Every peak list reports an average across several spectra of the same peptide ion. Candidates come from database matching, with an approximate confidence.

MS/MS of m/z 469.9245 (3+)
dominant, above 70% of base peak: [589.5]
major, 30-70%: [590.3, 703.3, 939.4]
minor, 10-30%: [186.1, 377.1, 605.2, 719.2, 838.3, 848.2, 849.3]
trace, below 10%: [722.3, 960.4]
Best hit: VIQQHVENELAK
Posterior probability: 60%
Ions assigned:
y10-H2O++ or b5-NH3 589.5
y6 703.3
y8 939.4

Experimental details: Source species: Zea mays. Peptide fragmentation: HCD. Fragment m/z values are accurate only to about 0.5.